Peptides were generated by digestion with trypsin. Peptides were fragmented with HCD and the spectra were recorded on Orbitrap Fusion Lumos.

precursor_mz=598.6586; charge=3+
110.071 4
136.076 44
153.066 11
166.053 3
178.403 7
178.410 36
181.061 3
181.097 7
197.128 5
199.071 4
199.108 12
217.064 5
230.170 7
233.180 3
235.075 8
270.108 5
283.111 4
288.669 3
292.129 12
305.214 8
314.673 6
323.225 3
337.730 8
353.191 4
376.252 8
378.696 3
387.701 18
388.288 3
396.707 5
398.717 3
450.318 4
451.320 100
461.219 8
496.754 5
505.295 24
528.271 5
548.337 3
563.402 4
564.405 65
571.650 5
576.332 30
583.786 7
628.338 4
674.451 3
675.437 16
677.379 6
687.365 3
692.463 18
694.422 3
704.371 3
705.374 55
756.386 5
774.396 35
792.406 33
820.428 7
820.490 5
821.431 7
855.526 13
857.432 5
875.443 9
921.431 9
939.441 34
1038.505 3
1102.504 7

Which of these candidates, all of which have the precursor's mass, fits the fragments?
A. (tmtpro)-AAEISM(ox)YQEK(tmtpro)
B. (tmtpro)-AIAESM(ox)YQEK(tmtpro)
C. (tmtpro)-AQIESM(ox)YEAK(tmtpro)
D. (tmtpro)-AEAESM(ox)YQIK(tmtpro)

Answer: D
Matched b and y fragment ions: 3 for A, 2 for B, 2 for C and 11 for D.

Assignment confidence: firm, 99%
Ion assignments: 136.076 = Y immonium, 217.064 = internal-SM(ox)-H2O, 235.075 = internal-SM(ox), 292.129 = internal-YQ, 305.214 = tag ion, 376.252 = b1, 451.320 = y1, 505.295 = b2, 548.337 = a3, 564.405 = y2, 576.332 = b3, 674.451 = y3-H2O, 675.437 = y3-NH3, 677.379 = a4, 687.365 = b4-H2O, 692.463 = y3, 705.374 = b4, 774.396 = b5-H2O, 792.406 = b5, 855.526 = y4, 875.443 = b6-CH4SO, 921.431 = b6-H2O, 939.441 = b6, 1038.505 = b7-CH4SO, 1102.504 = b7